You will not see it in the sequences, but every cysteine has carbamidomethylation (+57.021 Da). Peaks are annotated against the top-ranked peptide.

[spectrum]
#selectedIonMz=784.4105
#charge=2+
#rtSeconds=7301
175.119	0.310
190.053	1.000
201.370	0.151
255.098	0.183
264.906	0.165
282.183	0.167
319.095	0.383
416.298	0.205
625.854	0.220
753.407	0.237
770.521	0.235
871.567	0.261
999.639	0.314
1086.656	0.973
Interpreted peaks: 175.119 [y1], 416.298 [y3], 770.521 [y6], 871.567 [y7], 999.639 [y8], 1086.656 [y9], 190.053 [b1], 319.095 [b2], 255.098 [b2-CH4SO]
First choice: (+42.01)-M(+15.99)EYSQTQLLLKR
Assignment confidence: firm
Chemical formula: C68H114N18O22S | Precursor mass error: -0.7 ppm | Matched intensity: 80% | Precursor neutral mass: 1566.806 Da | Order not fixed by the main ion series: Q7-L9, L10-K11

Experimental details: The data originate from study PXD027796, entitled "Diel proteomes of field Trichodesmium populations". Recorded for this sample: organism: Trichodesmium; material: colonies of mixed morphology; setting: open ocean surface, subtropical Atlantic; extract: SDS protein extract, tryptic digest. The protease here was trypsin. Run on Q Exactive HF.